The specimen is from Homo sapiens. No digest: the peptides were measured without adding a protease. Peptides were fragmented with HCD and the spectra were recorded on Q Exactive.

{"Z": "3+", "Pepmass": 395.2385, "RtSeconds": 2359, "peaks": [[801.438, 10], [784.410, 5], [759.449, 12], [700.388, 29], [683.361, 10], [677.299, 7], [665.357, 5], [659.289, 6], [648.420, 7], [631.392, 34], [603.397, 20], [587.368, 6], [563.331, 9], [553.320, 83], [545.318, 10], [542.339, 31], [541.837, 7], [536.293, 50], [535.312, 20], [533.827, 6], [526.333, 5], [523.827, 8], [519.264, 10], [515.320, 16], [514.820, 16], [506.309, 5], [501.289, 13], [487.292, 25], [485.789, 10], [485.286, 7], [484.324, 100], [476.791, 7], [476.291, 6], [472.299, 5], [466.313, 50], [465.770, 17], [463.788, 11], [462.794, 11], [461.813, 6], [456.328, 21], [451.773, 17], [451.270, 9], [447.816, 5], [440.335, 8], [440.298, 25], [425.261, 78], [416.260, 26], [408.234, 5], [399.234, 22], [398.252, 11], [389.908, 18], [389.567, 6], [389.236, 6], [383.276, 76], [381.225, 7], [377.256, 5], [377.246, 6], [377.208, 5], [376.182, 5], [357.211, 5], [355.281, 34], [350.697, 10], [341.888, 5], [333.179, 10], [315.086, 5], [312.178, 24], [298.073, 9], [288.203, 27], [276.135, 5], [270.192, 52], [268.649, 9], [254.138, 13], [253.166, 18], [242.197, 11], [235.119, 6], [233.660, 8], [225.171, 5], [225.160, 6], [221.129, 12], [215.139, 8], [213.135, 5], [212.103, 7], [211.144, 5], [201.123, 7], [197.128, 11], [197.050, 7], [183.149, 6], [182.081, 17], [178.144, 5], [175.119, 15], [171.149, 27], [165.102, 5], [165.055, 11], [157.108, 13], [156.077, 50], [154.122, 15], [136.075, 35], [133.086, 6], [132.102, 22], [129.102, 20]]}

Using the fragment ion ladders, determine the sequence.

A precursor at m/z 395.2385 with charge 3+ means a neutral mass of 1182.694 Da.

Beginning at water plus a proton (19.018), read the y ions from the C-terminus:
y1 156.077: +137.059 = H
y2 312.178: +156.101 = R
y3 425.261: +113.083 = L/I
y4 553.320: +128.059 = Q
y5 700.388: +147.068 = F
y6 801.438: +101.050 = T
Last y ion to MH+: 382.26 = residues left unassigned

b series | from N-terminus | start H+ (1.007):
b2 270.192: +269.185 = a gap, perhaps L/I + R
b3 383.276: +113.084 = L/I
b4 484.324: +101.048 = T
b5 631.392: +147.068 = F
b6 759.449: +128.057 = Q
The last b ion falls 406.24 short of MH+ minus water, which corresponds to residues left unassigned

Putting the steps together: <gap 269.185>LTFQLRH. This is not a full sequence. Any L could be I.

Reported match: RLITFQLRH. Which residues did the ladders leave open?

269.185: RL, 269.185 by calculation
The peptide's calculated mass is 1182.699 Da.

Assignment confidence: 0.99
What each peak is: 156.077 (y1), 197.128 (int. IT-H2O), 213.135 (y3 2+), 215.139 (int. IT), 233.660 (b4-H2O 2+), 242.197 (a2), 253.166 (b2-NH3), 268.649 (y4-NH3 2+), 270.192 (b2), 276.135 (int. FQ), 312.178 (y2), 350.697 (y5 2+), 355.281 (a3), 383.276 (b3), 389.236 (parent-H2O 3+), 389.567 (parent-NH3 3+), 398.252 (int. QLR), 408.234 (y3-NH3), 425.261 (y3), 456.328 (a4), 466.313 (b4-H2O), 484.324 (b4), 506.309 (b8-NH3 2+), 514.820 (b8 2+), 515.320 (b8 2+ iso1), 535.312 (y4-H2O), 536.293 (y4-NH3), 545.318 (int. FQLR), 553.320 (y4), 603.397 (a5), 631.392 (b5), 683.361 (y5-NH3), 700.388 (y5), 759.449 (b6), 784.410 (y6-NH3), 801.438 (y6)